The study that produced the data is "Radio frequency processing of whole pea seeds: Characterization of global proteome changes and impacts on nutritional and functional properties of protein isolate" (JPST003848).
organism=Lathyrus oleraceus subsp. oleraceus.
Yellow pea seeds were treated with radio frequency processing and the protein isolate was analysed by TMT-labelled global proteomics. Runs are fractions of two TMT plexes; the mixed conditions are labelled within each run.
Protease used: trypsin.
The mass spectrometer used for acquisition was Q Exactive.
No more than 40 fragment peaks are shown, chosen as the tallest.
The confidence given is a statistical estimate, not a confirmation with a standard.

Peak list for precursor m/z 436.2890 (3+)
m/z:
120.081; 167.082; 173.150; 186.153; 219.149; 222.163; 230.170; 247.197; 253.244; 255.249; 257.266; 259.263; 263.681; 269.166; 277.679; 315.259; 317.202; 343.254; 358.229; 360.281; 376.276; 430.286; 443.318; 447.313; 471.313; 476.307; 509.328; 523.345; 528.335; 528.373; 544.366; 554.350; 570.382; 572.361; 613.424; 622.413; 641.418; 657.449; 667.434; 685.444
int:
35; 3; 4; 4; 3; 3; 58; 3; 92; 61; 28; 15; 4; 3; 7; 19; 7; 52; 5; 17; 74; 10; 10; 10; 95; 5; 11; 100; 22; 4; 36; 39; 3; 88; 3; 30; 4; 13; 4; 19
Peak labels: 523.35 y2, 471.31 b2, 572.36 b3, 376.28 y1, 230.17 cleaved tag, 343.25 b1, 554.35 b3-H2O, 544.37 a3, 120.08 imm(F), 622.41 y3, 315.26 a1, 685.44 b4, 657.45 a4, 443.32 a2, 430.29 prec-H2O+++, 667.43 b4-H2O
Candidate: [TMT6plex]-LQTLVFK[TMT6plex]
ID confidence: almost certain
Modifications: a TMT 6/10/11-plex tag on the N-terminus and a TMT 6/10/11-plex tag on K7
Calculated mass: 1305.8426 Da
Precursor mass error: +2.0 ppm
Cleavages seen: 6 of 6
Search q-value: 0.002
Precursor neutral mass: 1305.845 Da
Order not fixed by the main ion series: none